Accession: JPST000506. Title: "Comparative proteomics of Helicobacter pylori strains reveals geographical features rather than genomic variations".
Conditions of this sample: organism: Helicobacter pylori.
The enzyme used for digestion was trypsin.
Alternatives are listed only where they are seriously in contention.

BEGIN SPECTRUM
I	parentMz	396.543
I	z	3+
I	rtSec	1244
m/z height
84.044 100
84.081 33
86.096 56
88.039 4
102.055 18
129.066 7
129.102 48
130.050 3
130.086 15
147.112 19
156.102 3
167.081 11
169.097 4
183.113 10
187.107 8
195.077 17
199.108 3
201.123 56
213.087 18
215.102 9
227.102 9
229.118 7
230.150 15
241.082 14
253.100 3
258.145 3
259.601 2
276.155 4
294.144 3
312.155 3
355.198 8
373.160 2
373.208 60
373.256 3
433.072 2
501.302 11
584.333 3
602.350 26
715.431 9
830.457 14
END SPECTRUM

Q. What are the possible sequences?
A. EEVDITKPEK (99%)

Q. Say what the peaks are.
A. 147.112 y1 +K, 276.155 y2 +E, 373.208 y3 +P, 187.107 y3^2+, 501.302 y4 +K, 602.350 y5 +T, 715.431 y6 +I, 830.457 y7 +D, 129.102 y1-18, 130.086 y1-17, 258.145 y2-18, 355.198 y3-18, 241.082 b2-18, 102.055 a1, 199.108 internal PE-28, 201.123 internal EV-28, 215.102 internal VD, 227.102 internal PE, 229.118 internal EV, 230.150 internal TK, 84.044 imm E-18, 84.081 imm K-17, 86.096 imm L/I, 88.039 imm D